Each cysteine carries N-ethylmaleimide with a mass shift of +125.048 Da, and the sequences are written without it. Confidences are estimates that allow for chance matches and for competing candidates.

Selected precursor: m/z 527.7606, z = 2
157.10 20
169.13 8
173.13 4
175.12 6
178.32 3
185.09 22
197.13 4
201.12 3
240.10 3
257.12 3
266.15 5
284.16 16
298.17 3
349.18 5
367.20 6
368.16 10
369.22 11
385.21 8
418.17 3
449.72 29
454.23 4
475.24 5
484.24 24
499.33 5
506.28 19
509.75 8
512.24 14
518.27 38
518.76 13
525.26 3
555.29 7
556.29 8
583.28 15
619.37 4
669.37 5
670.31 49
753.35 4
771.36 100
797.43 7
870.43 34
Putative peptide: SPVTSAYSSR
Conf.: 99%
Molecular formula: C44H71N13O17; Theoretical neutral mass: 1053.5091 Da; Backbone bonds with an ion: 8 of 9; Measured neutral mass: 1053.507 Da; Residues the ladder does not order: none
Annotation:
157.10 → a_2
169.13 → int PV-CO
175.12 → y_1
185.09 → b_2
197.13 → int PV
201.12 → int VT
266.15 → b_3-H2O
284.16 → b_3
298.17 → int PVT
349.18 → y_3
367.20 → b_4-H2O
385.21 → b_4
475.24 → y_9-H2O²⁺
484.24 → y_9²⁺
512.24 → y_4
525.26 → b_6-H2O
583.28 → y_5
670.31 → y_6
753.35 → y_7-H2O
771.36 → y_7
870.43 → y_8

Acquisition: Organisms in this study: Yarrowia lipolytica and Rhodotorula toruloides. Conditions of this sample: strain: IFO0880; material: cells; method: label-free data-dependent acquisition, Orbitrap Fusion Lumos. The proteins had been digested by trypsin. Note that fragmentation was by HCD.